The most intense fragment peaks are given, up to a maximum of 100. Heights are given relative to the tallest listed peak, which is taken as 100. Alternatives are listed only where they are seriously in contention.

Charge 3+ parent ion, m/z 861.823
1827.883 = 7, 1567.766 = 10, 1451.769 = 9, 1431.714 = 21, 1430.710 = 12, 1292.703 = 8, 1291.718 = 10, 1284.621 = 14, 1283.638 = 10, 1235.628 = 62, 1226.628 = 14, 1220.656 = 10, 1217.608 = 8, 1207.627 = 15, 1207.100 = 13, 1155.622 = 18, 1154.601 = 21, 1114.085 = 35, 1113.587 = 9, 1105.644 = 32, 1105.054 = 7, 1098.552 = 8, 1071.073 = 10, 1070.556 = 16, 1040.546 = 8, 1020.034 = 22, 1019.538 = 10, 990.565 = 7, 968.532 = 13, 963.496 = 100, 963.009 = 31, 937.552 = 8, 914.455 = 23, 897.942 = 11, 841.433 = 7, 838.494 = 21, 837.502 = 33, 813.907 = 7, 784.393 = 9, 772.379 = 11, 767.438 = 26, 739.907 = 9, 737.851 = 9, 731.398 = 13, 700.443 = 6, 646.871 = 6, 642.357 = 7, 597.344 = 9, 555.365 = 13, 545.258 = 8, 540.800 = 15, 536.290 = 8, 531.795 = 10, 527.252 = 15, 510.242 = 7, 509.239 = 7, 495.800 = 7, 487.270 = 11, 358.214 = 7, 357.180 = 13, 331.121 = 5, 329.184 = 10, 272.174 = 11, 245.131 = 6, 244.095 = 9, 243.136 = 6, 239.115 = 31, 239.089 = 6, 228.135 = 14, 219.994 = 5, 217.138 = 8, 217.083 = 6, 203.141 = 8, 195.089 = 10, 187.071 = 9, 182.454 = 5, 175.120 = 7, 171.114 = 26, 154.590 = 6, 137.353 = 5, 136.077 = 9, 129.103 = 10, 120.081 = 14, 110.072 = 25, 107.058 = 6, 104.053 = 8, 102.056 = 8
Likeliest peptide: THTLITLYHLVADPAGLPDLPAVR
Est. probability: 90%
Formula: C119H191N31O33
Cleavages seen: 11 of 23
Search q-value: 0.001
Protein match: DUF499 domain-containing protein (GFC01_12375, A0A6N7ISI3)
Residues the ladder does not order: T1-H2, T3-H9, P14-A15, G16-L17, P18-D19, L20-A22
Labelled peaks: 110.072 immonium H, 136.077 immonium Y, 175.120 y(1), 239.115 b(2), 531.795 b(9)-H2O++, 540.800 b(9)++, 555.365 y(5), 597.344 b(10)++, 646.871 b(11)++, 739.907 b(13)++, 767.438 y(7), 937.552 y(9), 990.565 y(10)-H2O, 1105.644 y(11), 1155.622 b(22)++, 1220.656 y(12), 1291.718 y(13)

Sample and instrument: Sample organism: Desulfofundulus sp. TPOSR. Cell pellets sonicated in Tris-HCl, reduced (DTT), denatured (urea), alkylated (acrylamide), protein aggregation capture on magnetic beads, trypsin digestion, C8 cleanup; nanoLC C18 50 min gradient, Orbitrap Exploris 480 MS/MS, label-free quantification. Conditions of this sample: strain: TPOSR (DSM 110707); genome: GCF_011393055.1; material: cells; treatment: lactate (20 mM) as electron donor; time: mid-exponential phase. Peptides were generated by digestion with trypsin. The fragmentation method was HCD, and the measurements were made on Orbitrap Exploris 480.